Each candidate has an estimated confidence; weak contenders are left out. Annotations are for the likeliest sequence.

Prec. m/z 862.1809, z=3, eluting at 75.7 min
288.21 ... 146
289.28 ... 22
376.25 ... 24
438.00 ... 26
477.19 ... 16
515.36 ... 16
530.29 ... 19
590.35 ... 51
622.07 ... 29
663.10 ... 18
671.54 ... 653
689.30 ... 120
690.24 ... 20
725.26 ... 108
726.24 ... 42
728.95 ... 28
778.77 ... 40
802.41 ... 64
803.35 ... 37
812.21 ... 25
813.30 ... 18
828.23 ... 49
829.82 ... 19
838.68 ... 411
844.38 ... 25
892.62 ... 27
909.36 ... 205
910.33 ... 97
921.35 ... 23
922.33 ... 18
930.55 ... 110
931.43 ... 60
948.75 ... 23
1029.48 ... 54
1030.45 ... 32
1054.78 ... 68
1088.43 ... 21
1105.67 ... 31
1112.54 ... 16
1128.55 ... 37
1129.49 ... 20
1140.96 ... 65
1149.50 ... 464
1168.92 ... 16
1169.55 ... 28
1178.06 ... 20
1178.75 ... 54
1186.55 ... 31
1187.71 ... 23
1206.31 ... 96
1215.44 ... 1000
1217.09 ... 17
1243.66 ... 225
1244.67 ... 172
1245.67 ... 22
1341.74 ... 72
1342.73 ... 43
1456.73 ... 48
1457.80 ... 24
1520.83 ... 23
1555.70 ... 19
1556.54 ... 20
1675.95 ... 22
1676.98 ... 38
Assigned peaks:
671.54: y9++
1149.50: b16++
838.68: b10++
1243.66: b9
909.36: y8
1244.67: b9 iso1
288.21: y2
689.30: b4
930.55: b6 or b12++
725.26: y6
910.33: y8 iso1
1341.74: y9
1054.78: y16++
802.41: b5
1029.48: b7
590.35: b3
828.23: y12++
1456.73: y10
1342.73: y9 iso1
726.24: y6 iso1
1128.55: b8
803.35: b5 iso1
1030.45: b7 iso1
728.95: y10++
812.21: y7
376.25: b1
1457.80: y10 iso1
948.75: y14++
1675.95: b10
690.24: b4 iso1
1129.49: b8 iso1
1556.54: y11 iso1
1555.70: y11
477.19: b2
Best match: (+304.21)-ATLVLQVVDK(+304.21)PSPPQDLR
Certainty: 99%
Modifications: a TMTpro tag on the N-terminus and a TMTpro tag on K10; Elemental formula: C104[13C]14H200N26[15N]4O33; Calculated mass: 2583.5245 Da; Error: -1.4 ppm; Backbone bonds with an ion: 13 of 17; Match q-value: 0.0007; From protein: Myosin-binding protein C, cardiac-type (MYBPC3, Q14896); Location: 1056-1073; Taxon: Homo sapiens; Order not fixed by the main ion series: P13-D16, L17-R18

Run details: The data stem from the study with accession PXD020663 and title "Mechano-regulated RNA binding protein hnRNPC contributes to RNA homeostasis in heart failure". Taxonomy: Homo sapiens. Digestion enzyme: trypsin. Instrument and fragmentation method: Orbitrap Fusion Lumos, CID. Fragment m/z values are accurate only to about 0.5.